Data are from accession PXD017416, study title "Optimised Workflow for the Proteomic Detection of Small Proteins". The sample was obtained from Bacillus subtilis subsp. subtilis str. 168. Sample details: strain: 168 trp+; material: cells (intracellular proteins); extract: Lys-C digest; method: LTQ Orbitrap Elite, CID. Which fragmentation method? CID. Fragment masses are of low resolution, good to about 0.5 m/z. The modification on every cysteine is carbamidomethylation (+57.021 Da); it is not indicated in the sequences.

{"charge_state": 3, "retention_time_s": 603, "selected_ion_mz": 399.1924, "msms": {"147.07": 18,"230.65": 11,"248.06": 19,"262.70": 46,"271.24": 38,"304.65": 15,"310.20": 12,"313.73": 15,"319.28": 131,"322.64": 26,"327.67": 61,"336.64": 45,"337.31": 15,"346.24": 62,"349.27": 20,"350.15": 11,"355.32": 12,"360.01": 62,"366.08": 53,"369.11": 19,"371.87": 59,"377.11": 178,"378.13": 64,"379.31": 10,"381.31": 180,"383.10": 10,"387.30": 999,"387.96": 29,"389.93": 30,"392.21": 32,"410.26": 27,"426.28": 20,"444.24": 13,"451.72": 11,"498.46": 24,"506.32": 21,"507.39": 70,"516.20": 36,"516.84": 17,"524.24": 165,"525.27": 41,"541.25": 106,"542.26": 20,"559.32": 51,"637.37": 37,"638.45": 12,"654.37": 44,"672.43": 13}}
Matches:
  ERSADLM[Oxidation]TEK, 99%
Mods: oxidation on M7
Precursor neutral mass: 1194.555 Da
Specificity: one end was not made by the enzyme
Ions assigned: {"y4+": 524.24, "y5+": 637.37, "y5++": 319.28, "b5+": 559.32, "b6++": 336.64, "b7++": 410.26, "y4-H2O+": 506.32, "b5-H2O+": 541.25, "b6-H2O+": 654.37, "y3+ or y6++": 377.11, "y5+ iso1": 638.45}